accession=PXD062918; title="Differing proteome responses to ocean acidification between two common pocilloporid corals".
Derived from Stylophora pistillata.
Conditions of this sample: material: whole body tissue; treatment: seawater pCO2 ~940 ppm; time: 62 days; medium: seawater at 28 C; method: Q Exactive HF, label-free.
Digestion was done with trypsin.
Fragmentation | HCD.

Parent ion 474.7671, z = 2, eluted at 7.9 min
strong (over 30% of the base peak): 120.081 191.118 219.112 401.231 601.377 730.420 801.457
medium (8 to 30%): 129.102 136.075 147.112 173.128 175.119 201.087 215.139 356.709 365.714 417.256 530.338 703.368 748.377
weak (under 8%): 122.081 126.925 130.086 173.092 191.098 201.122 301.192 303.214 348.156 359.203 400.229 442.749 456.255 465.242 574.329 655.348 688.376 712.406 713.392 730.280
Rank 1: FAEALNKR, high
PTMs: none; Monoisotopic mass: 947.5189 Da; Precursor error: +0.8 ppm; Explained intensity: 81%; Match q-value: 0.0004; Observed mass: 947.520 Da
Annotation: imm. F 120.081; y6+ 730.420; a2+ 191.118; y5+ 601.377; b2+ 219.112; y7+ 801.457; y7++ 401.231; y1+ 175.119; y4+ 530.338; y6-H2O++ 356.709; y6++ 365.714; y3+ 417.256; int AE 201.087; y5++ 301.192; b3+ 348.156; y6-H2O+ 712.406; y2+ 303.214; int AE-CO 173.092; y3-NH3+ 400.229; y6-NH3+ 713.392